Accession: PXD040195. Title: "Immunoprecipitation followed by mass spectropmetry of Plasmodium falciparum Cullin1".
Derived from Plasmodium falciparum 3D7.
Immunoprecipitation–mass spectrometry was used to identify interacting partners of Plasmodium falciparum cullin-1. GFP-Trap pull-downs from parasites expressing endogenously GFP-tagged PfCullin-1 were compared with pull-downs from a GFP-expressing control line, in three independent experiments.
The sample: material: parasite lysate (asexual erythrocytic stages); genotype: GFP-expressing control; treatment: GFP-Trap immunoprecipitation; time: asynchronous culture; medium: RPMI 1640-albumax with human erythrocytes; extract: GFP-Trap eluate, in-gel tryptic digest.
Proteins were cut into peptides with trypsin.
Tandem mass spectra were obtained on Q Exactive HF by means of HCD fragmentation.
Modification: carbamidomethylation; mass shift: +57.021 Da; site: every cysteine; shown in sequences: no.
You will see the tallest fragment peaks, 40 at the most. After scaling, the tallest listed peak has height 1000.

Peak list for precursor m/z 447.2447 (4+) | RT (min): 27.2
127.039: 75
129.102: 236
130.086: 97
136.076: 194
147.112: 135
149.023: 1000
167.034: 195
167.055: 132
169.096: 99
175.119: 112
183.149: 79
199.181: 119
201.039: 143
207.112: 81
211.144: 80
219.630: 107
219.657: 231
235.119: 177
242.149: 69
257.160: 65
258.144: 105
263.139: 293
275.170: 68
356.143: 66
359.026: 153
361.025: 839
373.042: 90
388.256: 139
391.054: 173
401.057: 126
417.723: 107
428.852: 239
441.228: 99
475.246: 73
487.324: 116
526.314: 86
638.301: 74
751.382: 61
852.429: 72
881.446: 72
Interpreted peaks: y1-H2O 129.102; y1-NH3 130.086; y1 147.112; y2-H2O 257.160; y2-NH3 258.144; y2 275.170; y3 388.256; b7^2 441.228; y4 487.324; b4 526.314; b7 881.446
Sequences that fit: {"KLFHPEEISSMVLQK": "probable"}
Modifications: none
Calculated monoisotopic mass: 1784.9495 Da
Mass error: +0.1 ppm
Share of listed intensity explained: 19%
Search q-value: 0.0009
Protein's organism: Plasmodium falciparum
Neutral mass: 1784.950 Da
Order not shown by the fragments: K1-H4, P5-E7, I8-M11